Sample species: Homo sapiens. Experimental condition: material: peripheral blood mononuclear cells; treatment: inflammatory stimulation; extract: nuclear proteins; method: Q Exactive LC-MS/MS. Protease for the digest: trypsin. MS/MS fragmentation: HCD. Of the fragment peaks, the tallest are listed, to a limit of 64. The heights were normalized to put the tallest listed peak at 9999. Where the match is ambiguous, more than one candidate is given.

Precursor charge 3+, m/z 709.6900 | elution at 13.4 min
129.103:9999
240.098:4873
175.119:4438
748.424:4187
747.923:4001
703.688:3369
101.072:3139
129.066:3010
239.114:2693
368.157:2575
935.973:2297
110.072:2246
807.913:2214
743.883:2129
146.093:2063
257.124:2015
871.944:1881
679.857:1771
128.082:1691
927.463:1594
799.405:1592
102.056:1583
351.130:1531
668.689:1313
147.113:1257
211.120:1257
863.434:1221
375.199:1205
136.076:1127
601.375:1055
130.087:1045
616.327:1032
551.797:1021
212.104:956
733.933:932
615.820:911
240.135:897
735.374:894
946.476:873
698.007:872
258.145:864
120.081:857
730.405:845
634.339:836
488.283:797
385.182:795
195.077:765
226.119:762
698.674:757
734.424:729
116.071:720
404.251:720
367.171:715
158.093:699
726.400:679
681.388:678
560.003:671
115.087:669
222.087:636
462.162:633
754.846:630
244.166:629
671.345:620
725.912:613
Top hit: QQQQQQQQRSEELLAER (prob. 0.99)
PTMs: none | Chemical formula: C85H143N31O33 | Monoisotopic mass: 2126.0465 Da | Bonds covered: 13 of 16 | Protein match: Phostensin (PPP1R18, Q6NYC8) | Position in protein: 96-112 | Organism: Homo sapiens | Residues the ladder does not order: S10-E11, A15-E16
Peak identities:
101.072 a1
102.056 Imm-E
158.093 y1-NH3
175.119 y1
239.114 b2-H2O
240.098 b2-NH3
257.124 b2
367.171 b3-H2O
368.157 b3-NH3
375.199 y3
385.182 b3
488.283 y4
551.797 y9++
601.375 y5
615.820 y10++
616.327 y10++ M+1
671.345 y11-NH3++
679.857 y11++
703.688 precursor-H2O+++
730.405 y6
735.374 y12-NH3++
743.883 y12++
754.846 b12-H2O++
799.405 y13-NH3++
807.913 y13++
863.434 y14-NH3++
871.944 y14++
927.463 y15-NH3++
935.973 y15++
946.476 y8